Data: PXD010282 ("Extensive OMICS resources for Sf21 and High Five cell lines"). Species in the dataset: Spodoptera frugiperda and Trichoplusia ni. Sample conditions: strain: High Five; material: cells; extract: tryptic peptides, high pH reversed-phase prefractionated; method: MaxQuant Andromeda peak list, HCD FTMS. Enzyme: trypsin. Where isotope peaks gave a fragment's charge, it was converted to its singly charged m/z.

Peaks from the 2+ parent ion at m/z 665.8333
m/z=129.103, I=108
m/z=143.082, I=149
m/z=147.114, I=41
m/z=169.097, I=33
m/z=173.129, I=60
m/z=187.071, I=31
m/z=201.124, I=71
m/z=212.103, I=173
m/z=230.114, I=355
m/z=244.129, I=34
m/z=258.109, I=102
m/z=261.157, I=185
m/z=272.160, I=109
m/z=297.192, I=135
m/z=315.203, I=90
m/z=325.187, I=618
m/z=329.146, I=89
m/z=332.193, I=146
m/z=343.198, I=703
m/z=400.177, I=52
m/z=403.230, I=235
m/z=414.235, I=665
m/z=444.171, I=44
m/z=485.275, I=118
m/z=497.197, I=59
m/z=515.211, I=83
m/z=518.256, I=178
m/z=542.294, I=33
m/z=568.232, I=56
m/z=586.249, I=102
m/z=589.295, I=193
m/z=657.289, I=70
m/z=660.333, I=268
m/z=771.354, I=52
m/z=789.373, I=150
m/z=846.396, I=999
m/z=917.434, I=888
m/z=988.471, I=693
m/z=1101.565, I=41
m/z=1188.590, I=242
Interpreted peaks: 147.114 is y1 +K, 261.157 is y2 +N, 332.193 is y3 +A, 403.230 is y4 +A, 518.256 is y5 +D, 589.295 is y6 +A, 660.333 is y7 +A, 789.373 is y8 +E, 846.396 is y9 +G, 917.434 is y10 +A, 988.471 is y11 +A, 1101.565 is y12 +L, 1188.590 is y13 +S, 143.082 is b1 +[+43.0058]-V, 230.114 is b2 +S, 343.198 is b3 +L, 414.235 is b4 +A, 485.275 is b5 +A, 542.294 is b6 +G, 129.103 is y1-H2O, 244.129 is y2-NH3, 212.103 is b2-H2O, 325.187 is b3-H2O, 315.203 is a3, 173.129 is SL-CO internal, 187.071 is GE internal, 201.124 is SL internal, 258.109 is AGE internal, 272.160 is SLA internal, 329.146 is AAGE internal
Interpretation: [+43.0058]-VSLAAGEAADAANK (prob. 0.90)
Mods: carbamylation on the N-terminus
Chemical formula: C54H91N17O22
Calculated monoisotopic mass: 1329.6525 Da
Intensity explained: 92%
Cleavages seen: 13 of 13
Protein: Perilipin-4-like isoform X1 (LOC113502218, A0A7E5WFK9)
Position in protein: 85-98
Organism: Trichoplusia ni
Residues whose order the peaks leave open: none